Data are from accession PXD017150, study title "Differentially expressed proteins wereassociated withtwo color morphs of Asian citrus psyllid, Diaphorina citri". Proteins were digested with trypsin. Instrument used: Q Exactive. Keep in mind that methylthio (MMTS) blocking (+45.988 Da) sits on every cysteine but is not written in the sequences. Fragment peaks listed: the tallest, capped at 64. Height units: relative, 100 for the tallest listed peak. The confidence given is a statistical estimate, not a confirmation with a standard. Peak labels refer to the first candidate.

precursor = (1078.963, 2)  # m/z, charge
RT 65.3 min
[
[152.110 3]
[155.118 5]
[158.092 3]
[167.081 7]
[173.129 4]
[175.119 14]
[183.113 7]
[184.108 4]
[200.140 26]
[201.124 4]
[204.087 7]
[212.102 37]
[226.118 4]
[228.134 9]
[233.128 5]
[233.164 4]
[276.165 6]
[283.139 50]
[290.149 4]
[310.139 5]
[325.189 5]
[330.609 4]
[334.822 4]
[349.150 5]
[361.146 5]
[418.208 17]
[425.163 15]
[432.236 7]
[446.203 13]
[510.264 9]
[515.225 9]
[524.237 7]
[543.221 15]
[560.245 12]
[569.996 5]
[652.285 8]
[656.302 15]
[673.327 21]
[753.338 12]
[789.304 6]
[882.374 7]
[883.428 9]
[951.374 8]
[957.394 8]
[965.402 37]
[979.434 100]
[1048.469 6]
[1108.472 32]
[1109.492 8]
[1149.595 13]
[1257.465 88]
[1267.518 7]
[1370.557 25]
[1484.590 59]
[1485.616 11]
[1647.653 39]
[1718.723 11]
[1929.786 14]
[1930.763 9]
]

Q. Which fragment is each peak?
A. 175.12 y1+ +R, 276.17 y2+ +T, 425.16 y3+ +C, 524.24 y4+ +V, 652.29 y5+ +Q, 753.34 y6+ +T, 882.37 y7+ +E, 979.43 y8+ +P, 1108.47 y9+ +E, 1257.47 y10+ +C, 1370.56 y11+ +L, 1484.59 y12+ +N, 1647.65 y13+ +Y, 1718.72 y14+ +A, 1929.79 y16+ +PN, 965.40 y16++, 228.13 b2+ +NL, 325.19 b3+ +P, 510.26 b5+ +NA, 673.33 b6+ +Y, 158.09 y1-NH3+, 656.30 b6-NH3+, 883.43 b8-NH3+, 200.14 a2+, 184.11 int PN-CO, 212.10 int PN, 283.14 int PNA, 349.15 int NAY, 446.20 int PNAY, 560.25 int PNAYN

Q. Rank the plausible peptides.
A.
* NLPNAYNLCEPETQVCTR: 99%

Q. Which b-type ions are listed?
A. b2, b3, b5 and b6.

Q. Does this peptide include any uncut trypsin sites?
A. None.